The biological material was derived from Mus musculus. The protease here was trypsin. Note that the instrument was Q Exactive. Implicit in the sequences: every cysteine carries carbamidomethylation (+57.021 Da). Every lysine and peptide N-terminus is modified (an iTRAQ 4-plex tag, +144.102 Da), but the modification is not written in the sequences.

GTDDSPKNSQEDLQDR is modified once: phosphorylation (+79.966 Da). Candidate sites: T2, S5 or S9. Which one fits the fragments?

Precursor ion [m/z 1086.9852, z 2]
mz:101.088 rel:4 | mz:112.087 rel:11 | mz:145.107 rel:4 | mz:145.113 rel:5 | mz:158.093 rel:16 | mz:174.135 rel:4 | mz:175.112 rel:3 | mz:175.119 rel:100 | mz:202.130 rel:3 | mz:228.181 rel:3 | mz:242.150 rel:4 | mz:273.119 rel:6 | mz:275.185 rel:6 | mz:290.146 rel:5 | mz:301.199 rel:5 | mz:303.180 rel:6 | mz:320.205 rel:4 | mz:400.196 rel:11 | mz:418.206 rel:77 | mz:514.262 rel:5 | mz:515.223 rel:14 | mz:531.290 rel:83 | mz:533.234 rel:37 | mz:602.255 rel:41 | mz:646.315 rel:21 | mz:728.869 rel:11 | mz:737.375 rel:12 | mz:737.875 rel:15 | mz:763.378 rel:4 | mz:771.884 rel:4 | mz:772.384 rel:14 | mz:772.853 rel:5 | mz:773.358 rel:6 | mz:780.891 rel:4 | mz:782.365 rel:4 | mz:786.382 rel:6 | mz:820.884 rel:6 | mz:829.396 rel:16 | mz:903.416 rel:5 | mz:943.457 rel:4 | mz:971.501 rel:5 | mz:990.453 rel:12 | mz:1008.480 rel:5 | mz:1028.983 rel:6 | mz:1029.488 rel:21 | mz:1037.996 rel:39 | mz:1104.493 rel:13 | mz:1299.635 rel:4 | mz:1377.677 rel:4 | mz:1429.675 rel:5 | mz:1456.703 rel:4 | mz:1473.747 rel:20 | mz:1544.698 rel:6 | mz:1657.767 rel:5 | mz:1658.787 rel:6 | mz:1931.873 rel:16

For b2 at 303.180 and b4 at 533.234, S5 gives a match and placement on T2 gives none. Modification at S5 explains y11++ at 737.375, y9 at 1104.493 and y11 at 1473.747; modification at S9 does not. The modification sits at S5, so the peptide is GTDDS(+79.97)PKNSQEDLQDR.

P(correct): 0.90
Next best: GTDDS(+79.97)PKNSQEDQLDR (confidence 0.05)
Peak assignments for the leading candidate:
175.119  y1
290.146  y2
531.290  y4
646.315  y5
903.416  y7
990.453  y8
1104.493  y9
1473.747  y11
737.375  y11++
202.130  b1
303.180  b2
418.206  b3
533.234  b4
158.093  y1-NH3
273.119  y2-NH3
514.262  y4-NH3
728.869  y11-NH3++
771.884  y12-H3PO4++
400.196  b3-H2O
515.223  b4-H2O
602.255  b5-H3PO4
971.501  b7-H3PO4
1429.675  b11-H3PO4
1544.698  b12-H3PO4
772.853  b12-H3PO4++
829.396  b13-H3PO4++
174.135  a1
275.185  a2
1037.996  parent-H3PO4++
242.150  int LQ
112.087  imm(R-NH3)
737.875  y11++ iso1
773.358  b12-H3PO4++ iso1